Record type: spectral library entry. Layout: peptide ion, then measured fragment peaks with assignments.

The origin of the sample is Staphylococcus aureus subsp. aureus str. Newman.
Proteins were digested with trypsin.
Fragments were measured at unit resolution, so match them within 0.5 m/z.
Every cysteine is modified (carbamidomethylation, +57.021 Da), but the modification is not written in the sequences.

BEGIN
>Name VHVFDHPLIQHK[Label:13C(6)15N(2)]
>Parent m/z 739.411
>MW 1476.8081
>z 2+
237.1:16 <b2>
249.2:5
265.2:4
336.2:21 <b3>
402.4:10 <y3-H2O>
403.3:5
406.4:6
412.3:4
440.6:5
454.2:6
455.2:5
472.3:8
473.3:5
499.3:13
527.3:5
533.5:7 <y4>
541.1:7
566.6:8
585.2:8
596.5:16
598.4:44 <b5>
612.4:11 <y10-H2O²⁺>
621.5:40 <y10²⁺>
648.5:19
662.6:27 <b11²⁺>
671.4:37
690.1:46 <y11²⁺>
695.5:51
707.7:22
717.0:56
721.4:100
722.5:17
730.3:100 <p-H2O²⁺>
730.9:21
790.6:4
862.6:18
863.6:6
879.7:7
880.6:57 <y7>
881.5:6 <y7 isotope>
934.5:5
945.7:4 <b8>
946.7:4
950.6:5
977.6:7 <y8-H2O>
994.7:6
995.7:19 <y8>
1030.6:9 <a9>
1031.7:27
1032.7:8
1058.7:22 <b9>
1059.7:8 <b9 isotope>
1124.7:6 <y9-H2O>
1141.9:4
1142.8:54 <y9>
1143.9:12 <y9 isotope>
1186.8:29 <b10>
1187.7:13 <b10 isotope>
1223.9:6 <y10-H2O>
1224.8:4
1240.8:5
1241.8:33 <y10>
1242.8:9 <y10 isotope>
1323.9:6 <b11>
END
Estimated probability: 99%

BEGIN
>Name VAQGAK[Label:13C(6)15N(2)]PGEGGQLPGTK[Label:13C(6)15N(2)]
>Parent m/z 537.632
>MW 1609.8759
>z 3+
171.1:2 <b2>
200.2:1
242.2:2
252.1:4
261.1:1
268.2:1
281.1:4 <b3-H2O>
282.0:4
299.2:6 <b3>
343.3:3
346.3:1
376.3:2
382.5:3
387.0:2
407.2:16
408.2:5
410.3:6
450.5:3
464.0:2
469.4:3
475.0:55
480.9:71 <b11²⁺>
504.4:19
519.3:17
520.3:17
523.4:5 <y5>
524.8:5 <y11²⁺>
528.4:17
585.1:1
592.9:4
601.3:3
604.2:5
628.3:9 <y13²⁺>
637.8:4
655.8:3
656.8:100 <y14²⁺>
657.5:8
666.5:21
667.5:15
712.3:36
720.9:60 <y15²⁺>
721.6:7
730.5:6
731.5:3
739.1:3
756.4:19 <y16²⁺>
763.6:2
765.5:3 <y8>
790.5:1
846.5:2 <b9>
886.6:1
898.9:1
899.7:1
926.6:6
927.7:6
928.6:2
1048.7:2 <y11>
1065.7:1
END
Estimated probability: 99%

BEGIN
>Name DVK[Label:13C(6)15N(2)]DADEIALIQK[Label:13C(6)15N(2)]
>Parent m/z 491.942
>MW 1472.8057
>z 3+
185.2:5
187.2:6 <a2>
199.2:2
203.2:2
213.2:3
215.2:3 <b2>
217.1:4
224.1:2
239.2:2
242.1:3
265.3:5 <y2-H2O>
266.3:4
276.2:4
284.3:5
290.6:8
306.2:7
334.3:5 <b3-NH3>
347.3:13 <y6²⁺>
355.3:7
357.3:5
391.3:15 <b7²⁺>
396.3:20 <y3>
424.7:19
446.8:51
447.8:46
469.5:24 <y8²⁺>
473.4:27
474.4:32 <b9-H2O²⁺>
482.6:50
483.4:31 <b9²⁺>
509.3:43 <y4>
561.6:13
562.6:22 <y10²⁺>
567.4:13
573.8:31
579.4:16
580.5:100 <y5>
582.4:23
596.3:20 <b11²⁺>
617.0:18
630.5:17 <y11²⁺>
650.8:12
652.4:11 <b6>
664.3:14
693.5:12 <y6>
700.5:11
707.3:7
728.5:5
741.5:5
746.5:10
755.6:4
780.6:9
781.4:68 <b7>
782.3:4 <b7 isotope>
795.5:4
811.6:2
829.6:5
852.4:4
870.6:4
892.6:2
893.6:3
894.6:9 <b8>
965.6:15 <b9>
1078.5:2 <b10>
END
Estimated probability: 99%

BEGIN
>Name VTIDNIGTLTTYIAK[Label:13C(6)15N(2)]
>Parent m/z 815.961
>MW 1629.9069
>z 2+
261.1:3
268.2:3
383.4:6
390.2:8
424.3:3
502.2:4
508.3:5
526.3:6 <b5-NH3>
537.3:5
539.5:4
546.4:12
552.6:6
553.4:6
603.5:6 <y5>
611.4:6
621.5:11
638.5:9 <b6-H2O>
639.4:12 <b6-NH3>
656.5:15 <b6>
674.4:10
685.9:7
700.5:5
704.5:16 <y6>
706.9:8 <y13-H2O²⁺>
716.0:9 <y13²⁺>
757.6:3
759.3:4
782.8:4
784.6:5
797.9:7
798.5:9
801.7:3
802.5:13
892.6:3
909.6:4 <b9-H2O>
918.6:12 <y8>
921.7:7
931.6:30
957.6:15 <y9-H2O>
974.5:10
975.6:100 <y9>
976.2:7
994.2:7
1009.9:3
1056.3:3
1085.6:11
1088.7:14 <y10>
1093.6:3
1094.6:31
1103.7:4
1104.6:6
1105.7:4
1202.8:8 <y11>
1240.7:3
1241.7:27
1248.6:10
1317.8:11 <y12>
1363.8:11
1370.7:15
1371.6:3
1431.0:3 <y13>
1458.9:3 <b14-H2O>
1476.7:11
1477.8:3
END
Estimated probability: 99%

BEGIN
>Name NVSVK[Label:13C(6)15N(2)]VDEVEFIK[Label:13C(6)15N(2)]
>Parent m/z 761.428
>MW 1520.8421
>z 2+
283.2:11 <b3-H2O>
304.1:13
382.2:8 <b4-H2O>
415.3:9 <y3>
433.2:13
434.3:8
438.4:15
452.2:8
454.4:10
507.3:8
529.3:10
536.5:37 <b5>
537.3:20
547.3:10
561.7:8
592.7:11
620.4:11
635.5:21 <b6>
636.5:12
644.5:41
645.5:13
655.1:84 <y11²⁺>
683.5:14
689.7:21
735.5:41
743.7:64
744.5:33
749.9:21
750.5:47 <b7>
751.5:24 <b7 isotope>
752.6:100 <p-H2O²⁺>
859.5:9
861.7:7
885.5:8
887.5:37 <y7>
888.6:20 <y7 isotope>
915.5:13
922.7:9
928.4:11
950.8:9
957.5:15
974.5:9
975.6:7
978.6:8 <b9>
986.6:43 <y8>
987.6:27 <y8 isotope>
1052.7:10
1053.7:19
1057.7:11
1070.6:32
1071.6:73
1072.7:35
1073.6:37
1107.7:15 <b10>
1122.7:54 <y9>
1123.8:18 <y9 isotope>
1221.8:10 <y10>
1254.7:12 <b11>
1255.6:11 <b11 isotope>
1287.6:17
1308.8:28 <y11>
1309.8:12 <y11 isotope>
1367.9:9 <b12>
1368.8:16
END
Estimated probability: 99%